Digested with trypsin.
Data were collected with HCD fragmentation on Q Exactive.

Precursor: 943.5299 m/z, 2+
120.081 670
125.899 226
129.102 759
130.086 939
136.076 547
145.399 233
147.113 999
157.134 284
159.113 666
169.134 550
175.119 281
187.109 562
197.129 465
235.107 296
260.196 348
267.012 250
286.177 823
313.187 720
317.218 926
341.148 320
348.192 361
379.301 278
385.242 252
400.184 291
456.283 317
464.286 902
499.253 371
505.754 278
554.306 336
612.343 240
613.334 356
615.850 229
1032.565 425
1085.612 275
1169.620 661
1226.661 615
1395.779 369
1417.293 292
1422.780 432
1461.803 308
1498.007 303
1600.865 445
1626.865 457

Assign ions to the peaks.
{"y1": 147.113, "y2": 260.196, "y3": 317.218, "y4": 464.286, "y10": 1032.565, "y15": 1600.865, "b2": 187.109, "b3": 286.177, "b4": 385.242, "b5": 456.283, "b11": 1169.620, "b12": 1226.661, "b14": 1422.780, "b16": 1626.865, "y1-H2O": 129.102, "y1-NH3": 130.086, "a2": 159.113, "internal-PV-CO": 169.134, "internal-PV": 197.129, "immonium F": 120.081}

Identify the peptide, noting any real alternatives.
SVVVALREPSMGPVFGIK 0.99